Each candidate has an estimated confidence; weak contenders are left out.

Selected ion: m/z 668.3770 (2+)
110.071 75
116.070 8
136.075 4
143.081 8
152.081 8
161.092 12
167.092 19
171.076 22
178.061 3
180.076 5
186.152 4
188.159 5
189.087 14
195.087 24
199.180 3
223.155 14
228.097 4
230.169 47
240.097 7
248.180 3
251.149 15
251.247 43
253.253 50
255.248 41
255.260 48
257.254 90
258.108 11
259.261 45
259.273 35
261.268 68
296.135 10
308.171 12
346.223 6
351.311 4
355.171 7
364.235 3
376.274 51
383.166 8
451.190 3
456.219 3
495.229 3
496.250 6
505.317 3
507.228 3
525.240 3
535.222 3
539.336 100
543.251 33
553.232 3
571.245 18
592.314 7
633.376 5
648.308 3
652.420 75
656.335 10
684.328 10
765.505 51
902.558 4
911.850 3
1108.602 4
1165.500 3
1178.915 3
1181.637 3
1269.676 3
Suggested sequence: STSTGHLIYK(+229.16), secure
Modifications: a TMT 6/10/11-plex tag on K10; Share of listed intensity explained: 48%; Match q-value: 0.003; Organism: Mytilus galloprovincialis; Measured neutral mass: 1334.739 Da
Peak labels:
110.071 75 Imm-H
116.070 8 ?
136.075 4 Imm-Y
143.081 8 ?
152.081 8 ?
161.092 12 a2
167.092 19 ?
171.076 22 b2-H2O
178.061 3 ?
180.076 5 ?
186.152 4 ?
188.159 5 ?
189.087 14 b2
195.087 24 ?
199.180 3 ?
223.155 14 ?
228.097 4 ?
230.169 47 intact tag
240.097 7 ?
248.180 3 ?
251.149 15 ?
251.247 43 ?
253.253 50 ?
255.248 41 ?
255.260 48 ?
257.254 90 ?
258.108 11 b3-H2O
259.261 45 ?
259.273 35 ?
261.268 68 ?
296.135 10 internal TGH
308.171 12 internal GHL
346.223 6 ?
351.311 4 ?
355.171 7 ?
364.235 3 internal HLI
376.274 51 y1
383.166 8 internal STGH
451.190 3 ?
456.219 3 ?
495.229 3 ?
496.250 6 ?
505.317 3 ?
507.228 3 ?
525.240 3 ?
535.222 3 ?
539.336 100 y2
543.251 33 a6
553.232 3 b6-H2O
571.245 18 b6
592.314 7 ?
633.376 5 ?
648.308 3 ?
652.420 75 y3
656.335 10 a7
684.328 10 b7
765.505 51 y4
902.558 4 y5
911.850 3 ?
1108.602 4 ?
1165.500 3 ?
1178.915 3 ?
1181.637 3 ?
1269.676 3 ?

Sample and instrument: Species of origin: Mytilus galloprovincialis. The sample: run type: fraction series; material: hemocytes; tmt mix: 5 control and 5 Vibrio splendidus infected pools; fraction: high pH fraction 4. Digestion of the proteins employed trypsin. Note that the instrument was LTQ Orbitrap Elite.